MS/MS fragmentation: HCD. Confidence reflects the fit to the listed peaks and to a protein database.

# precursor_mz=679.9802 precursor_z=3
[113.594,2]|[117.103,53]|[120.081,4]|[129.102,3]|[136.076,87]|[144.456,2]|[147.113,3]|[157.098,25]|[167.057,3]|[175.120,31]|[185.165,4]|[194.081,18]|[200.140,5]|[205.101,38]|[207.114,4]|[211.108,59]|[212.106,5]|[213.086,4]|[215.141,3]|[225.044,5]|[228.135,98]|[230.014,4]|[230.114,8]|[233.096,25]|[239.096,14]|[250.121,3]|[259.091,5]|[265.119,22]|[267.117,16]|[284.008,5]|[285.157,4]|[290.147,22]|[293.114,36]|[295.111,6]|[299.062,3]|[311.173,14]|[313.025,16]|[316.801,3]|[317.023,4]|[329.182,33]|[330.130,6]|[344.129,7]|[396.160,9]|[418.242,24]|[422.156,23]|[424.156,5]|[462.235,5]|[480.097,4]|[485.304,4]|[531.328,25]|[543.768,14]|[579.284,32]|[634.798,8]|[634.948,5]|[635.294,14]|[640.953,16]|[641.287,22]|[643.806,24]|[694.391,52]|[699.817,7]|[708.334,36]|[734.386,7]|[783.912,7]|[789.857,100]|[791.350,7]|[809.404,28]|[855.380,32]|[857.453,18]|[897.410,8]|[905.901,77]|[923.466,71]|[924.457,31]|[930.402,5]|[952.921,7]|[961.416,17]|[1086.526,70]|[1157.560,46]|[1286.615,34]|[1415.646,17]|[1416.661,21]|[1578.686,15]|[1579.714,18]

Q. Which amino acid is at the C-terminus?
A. Residue: arginine (R).

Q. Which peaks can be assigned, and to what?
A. y12²⁺ = 789.857, b2 = 228.135, immonium Y = 136.076, y14²⁺ = 905.901, y7 = 923.466, y8 = 1086.526, b2-NH3 = 211.108, y5 = 694.391, y9 = 1157.560, internal TM-CO = 205.101, y11²⁺ = 708.334, internal YE = 293.114, y10 = 1286.615, b3 = 329.182, y9²⁺ = 579.284, y13²⁺ = 855.380, y1 = 175.120, internal TM = 233.096, y4 = 531.328, y3 = 418.242, y10²⁺ = 643.806, internal YEE = 422.156, internal YE-CO = 265.119, y2 = 290.147, y11 M+1 = 1416.661, y11 = 1415.646, y15-NH3²⁺ = 961.416, internal MY-CO = 267.117, y10-NH3²⁺ = 635.294, y8²⁺ = 543.768, b3-H2O = 311.173, internal TMY = 396.160, internal QT = 230.114, y10-H2O²⁺ = 634.798, y11-NH3²⁺ = 699.817, internal MY = 295.111, internal EEA = 330.130, internal QT-H2O = 212.106, a2 = 200.140, internal MYE = 424.156, internal EE = 259.091, y7²⁺ = 462.235

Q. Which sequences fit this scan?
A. VQTMYEEAYNDYLKDR
Assignment confidence: confident, 99%